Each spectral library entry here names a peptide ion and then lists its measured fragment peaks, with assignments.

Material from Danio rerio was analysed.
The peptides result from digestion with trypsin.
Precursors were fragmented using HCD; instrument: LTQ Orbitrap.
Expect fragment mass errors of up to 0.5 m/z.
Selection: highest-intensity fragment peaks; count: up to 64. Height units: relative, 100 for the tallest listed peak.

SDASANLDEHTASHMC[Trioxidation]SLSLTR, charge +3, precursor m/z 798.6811
m=129.16 h=7
m=131.16 h=5
m=136.13 h=6
m=157.08 h=17 "y1-H2O"
m=159.09 h=7
m=175.21 h=34 "y1"
m=203.12 h=39 "b2"
m=246.10 h=4 "a3"
m=274.19 h=21 "b3"
m=275.16 h=5
m=276.19 h=44 "y2"
m=277.17 h=6
m=316.13 h=6
m=343.11 h=15 "b4-H2O"
m=355.06 h=5
m=361.11 h=17 "b4"
m=389.25 h=38 "y3"
m=390.22 h=11 "y3 13C"
m=414.21 h=9 "b5-H2O or y7²⁺"
m=458.24 h=5 "y4-H2O"
m=476.20 h=100 "y4"
m=477.25 h=21 "y4 13C"
m=560.98 h=6
m=571.31 h=7
m=572.38 h=6
m=589.38 h=34 "y5"
m=590.48 h=11 "y5 13C"
m=595.05 h=6
m=658.24 h=12
m=659.51 h=8
m=676.36 h=70 "y6"
m=677.44 h=21 "y6 13C"
m=678.58 h=9
m=695.93 h=10
m=704.73 h=15
m=718.50 h=17
m=784.49 h=19 "b15²⁺"
m=792.97 h=19 "precursor-H2O³⁺"
m=805.84 h=12
m=827.37 h=10 "y7"
m=853.47 h=11
m=859.46 h=11 "y15-H2O²⁺"
m=868.53 h=24 "y15²⁺"
m=870.41 h=10
m=925.02 h=10 "y16²⁺"
m=932.15 h=5
m=939.21 h=8
m=958.68 h=7
m=973.13 h=7 "y17-H2O²⁺"
m=982.08 h=28 "y17²⁺"
m=1017.51 h=18 "y18²⁺"
m=1052.06 h=7 "y19-H2O²⁺"
m=1060.87 h=16 "y19²⁺"
m=1061.58 h=19
m=1095.44 h=7 "y9"
m=1096.66 h=14 "y20²⁺"
m=1118.60 h=5
m=1145.07 h=5 "y21-H2O²⁺"
m=1182.35 h=9
m=1183.51 h=5
m=1207.44 h=4
m=1281.96 h=4
m=1355.65 h=4
m=1363.23 h=5
Match confidence: 90%